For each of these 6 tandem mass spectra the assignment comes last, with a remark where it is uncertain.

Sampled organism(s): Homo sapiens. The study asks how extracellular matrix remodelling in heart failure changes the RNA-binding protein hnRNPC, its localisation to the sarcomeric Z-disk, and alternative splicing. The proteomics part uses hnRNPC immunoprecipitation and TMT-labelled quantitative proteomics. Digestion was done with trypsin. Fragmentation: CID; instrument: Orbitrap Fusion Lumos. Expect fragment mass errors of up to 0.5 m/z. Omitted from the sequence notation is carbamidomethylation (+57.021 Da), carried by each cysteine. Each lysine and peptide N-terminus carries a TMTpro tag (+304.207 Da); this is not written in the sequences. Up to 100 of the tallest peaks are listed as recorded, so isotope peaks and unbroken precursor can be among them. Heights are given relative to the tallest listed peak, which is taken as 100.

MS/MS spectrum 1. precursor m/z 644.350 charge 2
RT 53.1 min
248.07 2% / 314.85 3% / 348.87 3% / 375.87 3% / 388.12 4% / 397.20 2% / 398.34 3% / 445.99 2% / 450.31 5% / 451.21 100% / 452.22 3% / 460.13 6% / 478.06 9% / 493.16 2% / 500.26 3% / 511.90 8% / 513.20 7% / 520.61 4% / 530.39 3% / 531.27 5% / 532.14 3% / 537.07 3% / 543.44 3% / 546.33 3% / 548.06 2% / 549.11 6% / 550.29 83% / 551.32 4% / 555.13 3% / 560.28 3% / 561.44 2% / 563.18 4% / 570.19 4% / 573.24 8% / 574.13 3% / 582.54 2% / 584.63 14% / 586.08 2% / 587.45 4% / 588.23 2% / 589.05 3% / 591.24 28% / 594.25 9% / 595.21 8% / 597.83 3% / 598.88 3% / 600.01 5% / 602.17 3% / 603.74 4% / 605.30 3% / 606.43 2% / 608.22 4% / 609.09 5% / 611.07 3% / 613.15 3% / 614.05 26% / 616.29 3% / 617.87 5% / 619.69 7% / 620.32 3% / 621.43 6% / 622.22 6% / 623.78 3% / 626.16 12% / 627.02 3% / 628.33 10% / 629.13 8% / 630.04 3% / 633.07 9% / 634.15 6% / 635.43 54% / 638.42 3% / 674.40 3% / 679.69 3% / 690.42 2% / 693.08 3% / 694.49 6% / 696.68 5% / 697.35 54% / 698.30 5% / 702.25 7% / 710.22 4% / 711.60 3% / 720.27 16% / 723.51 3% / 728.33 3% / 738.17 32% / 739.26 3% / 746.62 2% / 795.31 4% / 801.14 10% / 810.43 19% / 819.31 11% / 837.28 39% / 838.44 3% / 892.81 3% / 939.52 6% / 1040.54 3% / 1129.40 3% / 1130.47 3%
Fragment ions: nothing assigned
Match: no reliable match

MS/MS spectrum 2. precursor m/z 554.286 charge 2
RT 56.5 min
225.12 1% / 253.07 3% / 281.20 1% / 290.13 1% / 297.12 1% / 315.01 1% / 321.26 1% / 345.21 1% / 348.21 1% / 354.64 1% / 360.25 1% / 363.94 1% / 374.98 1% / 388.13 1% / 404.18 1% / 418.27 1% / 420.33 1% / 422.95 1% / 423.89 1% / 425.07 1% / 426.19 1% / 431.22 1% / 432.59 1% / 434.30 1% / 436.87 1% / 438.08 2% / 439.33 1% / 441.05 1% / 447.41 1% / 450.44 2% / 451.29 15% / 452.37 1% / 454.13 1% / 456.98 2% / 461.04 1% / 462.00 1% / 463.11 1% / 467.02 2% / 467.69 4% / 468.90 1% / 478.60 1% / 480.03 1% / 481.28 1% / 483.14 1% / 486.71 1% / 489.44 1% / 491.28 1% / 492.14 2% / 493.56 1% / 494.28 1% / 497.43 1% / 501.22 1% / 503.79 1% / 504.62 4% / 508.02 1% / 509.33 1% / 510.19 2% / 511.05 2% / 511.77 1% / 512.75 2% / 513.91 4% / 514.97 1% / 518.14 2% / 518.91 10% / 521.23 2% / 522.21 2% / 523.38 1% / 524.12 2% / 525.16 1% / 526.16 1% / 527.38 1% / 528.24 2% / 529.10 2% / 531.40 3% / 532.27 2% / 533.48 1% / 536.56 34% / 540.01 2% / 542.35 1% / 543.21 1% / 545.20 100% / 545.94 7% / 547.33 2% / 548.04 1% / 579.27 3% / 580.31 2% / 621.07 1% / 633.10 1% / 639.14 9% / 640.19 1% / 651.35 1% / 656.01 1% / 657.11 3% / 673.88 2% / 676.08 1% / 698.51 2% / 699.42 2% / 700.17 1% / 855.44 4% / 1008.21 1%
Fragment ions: nothing assigned
Match: unknown

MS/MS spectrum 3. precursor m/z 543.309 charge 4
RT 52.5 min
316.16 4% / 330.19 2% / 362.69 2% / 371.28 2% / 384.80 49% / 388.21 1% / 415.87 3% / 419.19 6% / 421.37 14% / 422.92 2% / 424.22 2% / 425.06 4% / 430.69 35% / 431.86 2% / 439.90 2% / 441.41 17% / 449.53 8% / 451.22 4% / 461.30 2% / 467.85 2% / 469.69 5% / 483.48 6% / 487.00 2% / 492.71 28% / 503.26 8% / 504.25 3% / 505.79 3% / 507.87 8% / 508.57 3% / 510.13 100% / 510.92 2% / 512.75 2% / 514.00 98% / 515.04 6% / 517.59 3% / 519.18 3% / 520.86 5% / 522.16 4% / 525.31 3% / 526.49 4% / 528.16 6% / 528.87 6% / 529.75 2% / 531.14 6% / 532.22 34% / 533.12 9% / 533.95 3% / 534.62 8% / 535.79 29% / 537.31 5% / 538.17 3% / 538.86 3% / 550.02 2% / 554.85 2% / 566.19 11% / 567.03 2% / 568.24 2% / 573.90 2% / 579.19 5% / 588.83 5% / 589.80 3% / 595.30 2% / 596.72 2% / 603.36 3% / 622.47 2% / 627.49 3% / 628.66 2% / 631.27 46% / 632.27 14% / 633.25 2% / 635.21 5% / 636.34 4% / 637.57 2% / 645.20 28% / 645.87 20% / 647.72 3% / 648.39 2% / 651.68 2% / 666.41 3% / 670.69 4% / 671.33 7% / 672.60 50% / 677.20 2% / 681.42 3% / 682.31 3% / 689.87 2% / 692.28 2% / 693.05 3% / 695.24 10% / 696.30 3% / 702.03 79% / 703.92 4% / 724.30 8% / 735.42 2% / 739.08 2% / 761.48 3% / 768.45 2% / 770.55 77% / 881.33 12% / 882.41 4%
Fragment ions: nothing assigned
Match: no reliable match

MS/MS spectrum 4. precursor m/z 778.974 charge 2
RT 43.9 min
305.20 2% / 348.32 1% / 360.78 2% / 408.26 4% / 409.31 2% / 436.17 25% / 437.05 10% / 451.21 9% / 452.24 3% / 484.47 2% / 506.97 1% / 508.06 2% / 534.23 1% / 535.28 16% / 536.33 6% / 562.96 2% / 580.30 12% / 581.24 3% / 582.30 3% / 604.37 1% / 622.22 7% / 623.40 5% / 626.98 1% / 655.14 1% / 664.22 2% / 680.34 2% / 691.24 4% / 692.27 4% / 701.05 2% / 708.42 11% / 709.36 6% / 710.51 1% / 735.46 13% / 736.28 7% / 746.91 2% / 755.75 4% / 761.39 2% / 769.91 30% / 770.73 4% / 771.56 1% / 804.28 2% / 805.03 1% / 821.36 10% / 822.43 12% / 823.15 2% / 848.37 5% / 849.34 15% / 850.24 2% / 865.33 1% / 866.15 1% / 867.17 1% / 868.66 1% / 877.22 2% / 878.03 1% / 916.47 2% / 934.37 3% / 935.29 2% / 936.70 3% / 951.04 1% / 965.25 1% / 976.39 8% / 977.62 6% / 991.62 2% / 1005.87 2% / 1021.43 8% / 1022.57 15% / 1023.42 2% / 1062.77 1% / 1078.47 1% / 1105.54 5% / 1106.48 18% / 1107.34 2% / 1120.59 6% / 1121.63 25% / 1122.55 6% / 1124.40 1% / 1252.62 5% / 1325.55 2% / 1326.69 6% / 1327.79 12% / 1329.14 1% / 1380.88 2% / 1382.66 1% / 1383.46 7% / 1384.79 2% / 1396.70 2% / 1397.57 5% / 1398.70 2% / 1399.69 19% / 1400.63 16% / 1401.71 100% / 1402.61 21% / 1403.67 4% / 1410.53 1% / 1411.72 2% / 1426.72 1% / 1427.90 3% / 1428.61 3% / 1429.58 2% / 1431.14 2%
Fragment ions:
ion	m/z
y1+	451.21
y2+	580.30
y3+	708.42
y4+	821.36
y5+	934.37
y6+	1021.43
y7+	1120.59
b1+	436.17
b2+	535.28
b3+	622.22
b4+	735.46
b5+	848.37
b6+	976.39
b7+	1105.54
y3-NH3+	691.24
a1+	408.26
b1+ iso1	437.05
y1+ iso1	452.24
b2+ iso1	536.33
y2+ iso1	581.24
y3+ iso1	709.36
b4+ iso1	736.28
y5+ iso1	935.29
Match: MVSLLQEK via the M+1 peak - 90%
Elemental formula: C57[13C]14H124N12[15N]4O19S | Order not fixed by the main ion series: none

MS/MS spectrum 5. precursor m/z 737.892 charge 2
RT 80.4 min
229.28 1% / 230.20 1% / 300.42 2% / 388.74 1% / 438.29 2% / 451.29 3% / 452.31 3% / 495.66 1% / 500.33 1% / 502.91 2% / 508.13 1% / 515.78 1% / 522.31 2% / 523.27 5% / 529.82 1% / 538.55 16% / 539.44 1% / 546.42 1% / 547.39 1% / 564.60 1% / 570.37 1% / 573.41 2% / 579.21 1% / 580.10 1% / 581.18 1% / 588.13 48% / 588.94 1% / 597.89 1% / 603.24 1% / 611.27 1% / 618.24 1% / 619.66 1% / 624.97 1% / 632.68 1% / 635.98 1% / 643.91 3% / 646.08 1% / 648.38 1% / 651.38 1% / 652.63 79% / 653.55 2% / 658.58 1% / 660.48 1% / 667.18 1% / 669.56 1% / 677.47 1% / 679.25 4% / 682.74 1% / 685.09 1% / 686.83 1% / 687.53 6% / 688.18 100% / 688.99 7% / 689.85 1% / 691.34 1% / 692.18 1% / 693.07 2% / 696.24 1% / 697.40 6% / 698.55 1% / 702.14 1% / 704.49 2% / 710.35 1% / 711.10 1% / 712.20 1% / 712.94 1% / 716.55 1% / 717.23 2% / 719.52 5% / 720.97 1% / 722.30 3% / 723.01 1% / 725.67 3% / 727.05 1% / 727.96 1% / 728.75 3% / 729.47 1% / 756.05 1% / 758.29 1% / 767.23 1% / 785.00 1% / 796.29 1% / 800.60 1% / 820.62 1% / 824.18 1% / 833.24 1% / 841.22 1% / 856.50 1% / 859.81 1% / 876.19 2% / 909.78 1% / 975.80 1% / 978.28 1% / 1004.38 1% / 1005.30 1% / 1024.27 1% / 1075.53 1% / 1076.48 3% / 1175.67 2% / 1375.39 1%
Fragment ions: nothing assigned
Match: unidentified

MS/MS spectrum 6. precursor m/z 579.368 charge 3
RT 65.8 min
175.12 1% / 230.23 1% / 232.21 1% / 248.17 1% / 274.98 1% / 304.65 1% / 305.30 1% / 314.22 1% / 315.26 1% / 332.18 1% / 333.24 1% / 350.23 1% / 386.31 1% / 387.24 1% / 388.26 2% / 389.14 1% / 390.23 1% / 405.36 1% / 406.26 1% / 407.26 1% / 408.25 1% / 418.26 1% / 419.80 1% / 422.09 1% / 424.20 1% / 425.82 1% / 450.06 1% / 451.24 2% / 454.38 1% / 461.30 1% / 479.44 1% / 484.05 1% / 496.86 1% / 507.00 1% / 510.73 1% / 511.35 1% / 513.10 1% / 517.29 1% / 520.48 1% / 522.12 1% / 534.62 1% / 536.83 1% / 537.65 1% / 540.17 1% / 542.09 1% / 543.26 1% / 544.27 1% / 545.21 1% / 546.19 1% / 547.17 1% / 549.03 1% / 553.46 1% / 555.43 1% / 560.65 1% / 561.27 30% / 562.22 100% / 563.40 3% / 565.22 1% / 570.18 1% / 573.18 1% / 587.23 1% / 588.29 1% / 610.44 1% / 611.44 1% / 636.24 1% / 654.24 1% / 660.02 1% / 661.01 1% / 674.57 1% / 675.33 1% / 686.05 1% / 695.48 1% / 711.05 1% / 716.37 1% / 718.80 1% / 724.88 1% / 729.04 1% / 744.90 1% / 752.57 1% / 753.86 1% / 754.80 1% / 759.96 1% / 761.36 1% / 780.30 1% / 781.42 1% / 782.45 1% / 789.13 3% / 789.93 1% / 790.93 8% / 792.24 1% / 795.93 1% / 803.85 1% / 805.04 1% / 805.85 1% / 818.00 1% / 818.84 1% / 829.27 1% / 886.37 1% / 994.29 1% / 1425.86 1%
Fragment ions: nothing assigned
Match: LKGLEAEVLR - 50%